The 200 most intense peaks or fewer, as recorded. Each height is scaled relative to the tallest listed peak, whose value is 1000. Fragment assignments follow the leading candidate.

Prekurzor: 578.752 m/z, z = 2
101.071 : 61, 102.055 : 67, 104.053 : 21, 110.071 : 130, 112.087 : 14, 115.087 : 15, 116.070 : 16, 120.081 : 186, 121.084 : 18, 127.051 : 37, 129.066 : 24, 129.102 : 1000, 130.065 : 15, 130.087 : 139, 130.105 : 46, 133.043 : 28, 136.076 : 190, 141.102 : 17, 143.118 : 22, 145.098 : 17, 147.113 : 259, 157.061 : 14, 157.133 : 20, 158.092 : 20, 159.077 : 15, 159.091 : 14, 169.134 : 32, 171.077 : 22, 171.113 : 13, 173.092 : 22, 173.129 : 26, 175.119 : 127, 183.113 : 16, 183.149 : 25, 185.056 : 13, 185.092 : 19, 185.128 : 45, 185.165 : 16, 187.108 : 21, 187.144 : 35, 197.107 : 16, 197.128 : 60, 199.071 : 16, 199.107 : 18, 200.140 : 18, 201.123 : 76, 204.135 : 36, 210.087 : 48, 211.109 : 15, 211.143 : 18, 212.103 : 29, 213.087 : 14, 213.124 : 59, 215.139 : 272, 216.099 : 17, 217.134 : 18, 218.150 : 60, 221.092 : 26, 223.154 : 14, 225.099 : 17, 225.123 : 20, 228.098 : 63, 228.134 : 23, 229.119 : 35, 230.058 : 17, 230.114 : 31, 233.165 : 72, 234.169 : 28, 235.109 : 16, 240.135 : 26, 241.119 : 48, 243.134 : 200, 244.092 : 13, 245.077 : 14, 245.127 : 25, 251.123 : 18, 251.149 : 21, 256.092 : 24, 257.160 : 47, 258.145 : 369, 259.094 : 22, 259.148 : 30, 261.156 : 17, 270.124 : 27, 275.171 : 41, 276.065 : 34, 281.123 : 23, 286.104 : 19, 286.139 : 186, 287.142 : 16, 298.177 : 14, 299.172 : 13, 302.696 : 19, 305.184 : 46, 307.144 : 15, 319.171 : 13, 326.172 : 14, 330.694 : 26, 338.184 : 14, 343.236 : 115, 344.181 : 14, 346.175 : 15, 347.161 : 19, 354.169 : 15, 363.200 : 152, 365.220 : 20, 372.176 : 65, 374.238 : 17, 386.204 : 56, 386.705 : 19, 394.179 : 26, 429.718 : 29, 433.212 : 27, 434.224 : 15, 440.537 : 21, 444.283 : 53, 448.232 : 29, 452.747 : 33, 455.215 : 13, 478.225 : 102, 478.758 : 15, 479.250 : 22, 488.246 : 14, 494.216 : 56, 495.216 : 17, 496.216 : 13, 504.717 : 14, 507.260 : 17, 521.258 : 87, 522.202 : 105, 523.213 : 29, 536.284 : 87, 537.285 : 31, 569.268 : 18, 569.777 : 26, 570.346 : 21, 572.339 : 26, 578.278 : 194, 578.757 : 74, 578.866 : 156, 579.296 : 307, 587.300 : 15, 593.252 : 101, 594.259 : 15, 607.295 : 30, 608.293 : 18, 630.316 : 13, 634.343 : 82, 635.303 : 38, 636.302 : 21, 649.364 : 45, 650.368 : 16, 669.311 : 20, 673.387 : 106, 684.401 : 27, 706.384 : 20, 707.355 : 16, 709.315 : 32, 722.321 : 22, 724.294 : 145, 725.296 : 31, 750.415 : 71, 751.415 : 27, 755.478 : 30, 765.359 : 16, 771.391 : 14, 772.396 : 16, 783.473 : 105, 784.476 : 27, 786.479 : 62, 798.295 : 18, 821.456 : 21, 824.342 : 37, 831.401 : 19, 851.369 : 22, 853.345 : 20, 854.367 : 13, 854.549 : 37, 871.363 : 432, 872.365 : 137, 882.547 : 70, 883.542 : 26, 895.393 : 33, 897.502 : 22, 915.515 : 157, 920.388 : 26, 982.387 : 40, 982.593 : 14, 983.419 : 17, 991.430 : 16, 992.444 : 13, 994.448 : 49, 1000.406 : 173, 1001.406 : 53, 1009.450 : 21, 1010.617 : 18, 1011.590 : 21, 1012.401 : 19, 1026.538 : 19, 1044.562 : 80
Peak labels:
  175.119 y1
  363.200 y3
  478.225 y4
  593.252 y5
  724.294 y6
  871.363 y7
  1000.406 y8
  286.139 b2
  433.212 b3
  982.387 b8
  158.092 y1-17
  245.127 y2-17
  346.175 y3-17
  853.345 y7-18
  129.102 a1
  258.145 a2
  102.055 E immonium
  104.053 M immonium
  112.087 R-17 immonium
  120.081 F immonium
  121.084 F immonium M+1
  130.105 a1 M+1
  259.148 a2 M+1
  287.142 b2 M+1
  594.259 y5 M+1
  725.296 y6 M+1
  872.365 y7 M+1
  1001.406 y8 M+1
What it could be:
  (cam)-VEFMDDTSR [0.85]
  anything else [0.15]
Backbone bonds with an ion: 7 of 8; Species: Homo sapiens; Precursor neutral mass: 1155.489 Da

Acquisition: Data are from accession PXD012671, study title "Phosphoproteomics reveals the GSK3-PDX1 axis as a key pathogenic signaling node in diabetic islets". Organisms in this study: Homo sapiens and Mus musculus. The study maps proteome and phosphoproteome remodeling in pancreatic islets of obese diabetic mice versus controls and in human islets chronically exposed to high glucose, to identify signaling nodes such as GSK3-PDX1 that control insulin secretion. Only one human islet run is present here. Experimental condition: material: pancreatic islets. Cleaved with trypsin. Measured on Q Exactive (HCD).